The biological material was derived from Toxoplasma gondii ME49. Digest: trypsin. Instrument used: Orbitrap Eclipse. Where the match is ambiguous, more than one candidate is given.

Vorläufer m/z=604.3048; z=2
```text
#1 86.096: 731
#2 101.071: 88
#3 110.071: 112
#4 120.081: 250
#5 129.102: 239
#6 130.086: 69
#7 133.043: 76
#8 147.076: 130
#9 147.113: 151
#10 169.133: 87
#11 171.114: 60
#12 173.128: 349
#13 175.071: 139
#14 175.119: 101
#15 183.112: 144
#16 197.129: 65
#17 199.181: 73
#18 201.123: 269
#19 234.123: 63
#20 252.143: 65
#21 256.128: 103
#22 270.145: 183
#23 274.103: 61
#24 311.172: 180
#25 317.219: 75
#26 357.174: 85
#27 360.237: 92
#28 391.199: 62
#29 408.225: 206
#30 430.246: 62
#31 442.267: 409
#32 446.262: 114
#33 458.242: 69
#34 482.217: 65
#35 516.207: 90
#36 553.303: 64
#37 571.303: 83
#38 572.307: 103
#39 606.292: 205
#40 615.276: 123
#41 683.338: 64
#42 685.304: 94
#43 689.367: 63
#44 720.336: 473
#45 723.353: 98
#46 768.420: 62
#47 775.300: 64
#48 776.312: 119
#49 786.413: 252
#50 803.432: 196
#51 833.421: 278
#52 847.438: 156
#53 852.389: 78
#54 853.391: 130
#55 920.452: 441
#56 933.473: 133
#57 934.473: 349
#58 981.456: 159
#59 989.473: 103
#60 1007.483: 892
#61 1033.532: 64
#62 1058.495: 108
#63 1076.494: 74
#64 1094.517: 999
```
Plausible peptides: {"ISSSLNC[+57.0215]EGIK": "almost certain, 99%"}
Mods: carbamidomethylation on C7 | Precursor mass error: +3.0 ppm | Matched intensity: 56% | Bonds covered: 9 of 10 | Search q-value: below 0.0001 | From protein: Chorein N-terminal domain-containing protein (TGME49_306020, S8F1T0) | Organism: Toxoplasma gondii | Measured neutral mass: 1206.595 Da | Order not shown by the fragments: G9-I10
Peak identities: y1 (147.113), y3 (317.219), y4 (446.262), y5 (606.292), y6 (720.336), y7 (833.421), y8 (920.452), y9 (1007.483), y10 (1094.517), b2 (201.123), y1-H2O (129.102), y1-NH3 (130.086), y9-H2O (989.473), b2-H2O (183.112), b3-H2O (270.145), b4-H2O (357.174), a2 (173.128), internal SS-CO (147.076), internal GI (171.114), internal SS (175.071), immonium L/I (86.096), immonium C(cam) (133.043)
Likely also present: RDDEVC[+57.0215]FTPVDDGKR (3+, m/z 603.61): y1 (175.119), y3 (360.237), b4 (516.207), b5 (615.276), b6 (775.300), y7 (786.413)